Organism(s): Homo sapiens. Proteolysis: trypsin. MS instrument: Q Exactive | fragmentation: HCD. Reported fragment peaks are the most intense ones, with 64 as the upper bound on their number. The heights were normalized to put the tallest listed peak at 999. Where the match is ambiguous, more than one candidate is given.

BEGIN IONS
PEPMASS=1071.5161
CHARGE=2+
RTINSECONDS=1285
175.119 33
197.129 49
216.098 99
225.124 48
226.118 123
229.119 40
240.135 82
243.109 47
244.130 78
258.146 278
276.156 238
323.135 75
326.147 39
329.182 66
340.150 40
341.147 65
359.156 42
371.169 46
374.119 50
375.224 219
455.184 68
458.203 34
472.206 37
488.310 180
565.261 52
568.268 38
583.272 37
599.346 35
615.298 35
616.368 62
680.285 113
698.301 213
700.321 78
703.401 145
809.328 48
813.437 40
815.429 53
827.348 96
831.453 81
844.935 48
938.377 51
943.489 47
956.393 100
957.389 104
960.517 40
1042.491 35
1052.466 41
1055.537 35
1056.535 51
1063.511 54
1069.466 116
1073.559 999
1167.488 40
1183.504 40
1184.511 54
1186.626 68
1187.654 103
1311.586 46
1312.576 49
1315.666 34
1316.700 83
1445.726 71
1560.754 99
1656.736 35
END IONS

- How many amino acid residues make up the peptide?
  Residue count: 18.

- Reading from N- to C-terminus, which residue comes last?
  Lysine, symbol K.

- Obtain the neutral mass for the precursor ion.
  With 1.00728 as the proton mass, (m/z − 1.00728) × 2 = 2141.018 Da.

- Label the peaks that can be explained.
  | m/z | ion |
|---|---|
| 197.13 | a2 |
| 216.10 | int(QS) |
| 225.12 | b2 |
| 229.12 | int(LD) |
| 243.11 | int(NQ) |
| 244.13 | int(DK) |
| 258.15 | y2-H2O |
| 276.16 | y2 |
| 329.18 | int(SQL) |
| 340.15 | b3 |
| 359.16 | int(DDK) |
| 371.17 | int(NQQ) |
| 374.12 | int(DEE) |
| 375.22 | y3 |
| 455.18 | b4 |
| 458.20 | int(NQQS) |
| 488.31 | y4 |
| 565.26 | b5-H2O |
| 583.27 | b5 |
| 599.35 | y5-NH3 |
| 616.37 | y5 |
| 680.29 | b6-H2O |
| 698.30 | b6 |
| 703.40 | y6 |
| 809.33 | b7-H2O |
| 813.44 | y7-H2O |
| 827.35 | b7 |
| 831.45 | y7 |
| 938.38 | b8-H2O |
| 956.39 | b8 |
| 957.39 | b8 M+1 |
| 1055.54 | y9-H2O |
| 1056.54 | y9-NH3 |
| 1069.47 | b9 |
| 1073.56 | y9 |
| 1183.50 | b10 |
| 1184.51 | b10 M+1 |
| 1186.63 | y10 |
| 1311.59 | b11 |
| 1315.67 | y11 |

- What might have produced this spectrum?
  (-17.03)-QLDDKDEEINQQSQLVEK, 99%

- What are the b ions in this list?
  b2, b3, b4, b5, b6, b7, b8, b9, b10 and b11.

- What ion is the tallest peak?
  For m/z 1073.559, the assignment is y9: the last 9 residues (NQQSQLVEK), charge 1+.

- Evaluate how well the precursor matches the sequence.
  Since the calculated m/z is 1071.5135, the error works out to +2.4 ppm.